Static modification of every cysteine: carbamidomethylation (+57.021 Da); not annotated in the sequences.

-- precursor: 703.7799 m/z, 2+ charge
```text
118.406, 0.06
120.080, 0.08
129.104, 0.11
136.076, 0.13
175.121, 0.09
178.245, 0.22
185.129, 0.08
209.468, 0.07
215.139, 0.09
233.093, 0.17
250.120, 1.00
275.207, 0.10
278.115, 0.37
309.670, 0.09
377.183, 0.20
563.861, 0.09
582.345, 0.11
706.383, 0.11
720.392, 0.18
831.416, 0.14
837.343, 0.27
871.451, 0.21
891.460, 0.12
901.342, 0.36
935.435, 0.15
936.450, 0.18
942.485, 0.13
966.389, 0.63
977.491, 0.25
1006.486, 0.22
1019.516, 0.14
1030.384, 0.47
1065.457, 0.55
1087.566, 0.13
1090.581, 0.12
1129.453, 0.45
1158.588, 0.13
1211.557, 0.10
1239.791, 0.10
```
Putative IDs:
1. NYVEDDDSM(ox)FR (90%)
Modified residues: oxidation on M9
Elemental formula: C58H83N15O24S
Explained intensity: 56%
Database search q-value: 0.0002
Protein match: Probable glycylpeptide N-tetradecanoyltransferase (nmt-1, P46548)
Protein's organism: Caenorhabditis elegans
Neutral mass: 1405.545 Da
Order not fixed by the main ion series: N1-Y2, D5-F10
Fragment assignments:
```text
118.406, 0.06 = none
120.080, 0.08 = imm(F)
129.104, 0.11 = none
136.076, 0.13 = imm(Y)
175.121, 0.09 = y1
178.245, 0.22 = none
185.129, 0.08 = none
209.468, 0.07 = none
215.139, 0.09 = none
233.093, 0.17 = none
250.120, 1.00 = a2
275.207, 0.10 = none
278.115, 0.37 = b2
309.670, 0.09 = none
377.183, 0.20 = b3
563.861, 0.09 = none
582.345, 0.11 = none
706.383, 0.11 = none
720.392, 0.18 = none
831.416, 0.14 = none
837.343, 0.27 = y7-CH4SO
871.451, 0.21 = none
891.460, 0.12 = none
901.342, 0.36 = y7
935.435, 0.15 = none
936.450, 0.18 = none
942.485, 0.13 = none
966.389, 0.63 = y8-CH4SO
977.491, 0.25 = none
1006.486, 0.22 = none
1019.516, 0.14 = none
1030.384, 0.47 = y8
1065.457, 0.55 = y9-CH4SO
1087.566, 0.13 = none
1090.581, 0.12 = none
1129.453, 0.45 = y9
1158.588, 0.13 = none
1211.557, 0.10 = none
1239.791, 0.10 = none
```
Further peaks fit a co-eluting peptide: KSEITFNAQLEQSTEQKK, 3+, precursor 703.70. Ions: y2 275.207, b6 706.383, y6 720.392, b8 891.460, y8 977.491, b9 1019.516, y9 1090.581

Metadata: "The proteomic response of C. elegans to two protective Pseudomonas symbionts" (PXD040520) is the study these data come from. Taxon: Caenorhabditis elegans. The study asks how two protective Pseudomonas isolates from the natural C. elegans microbiota change the host proteome. Wild-type worms were raised on peptone-free medium plates with lawns of P. lurida MYb11, P. fluorescens MYb115 or the control E. coli OP50, and were harvested as young adults, with four biological replicates per diet. Sample details: material: whole body; genotype: wild type; treatment: Pseudomonas lurida MYb11; time: 12 h post L4 (young adult); medium: peptone-free medium plates. The proteins were cleaved with trypsin. Setup: Orbitrap Fusion Lumos, HCD.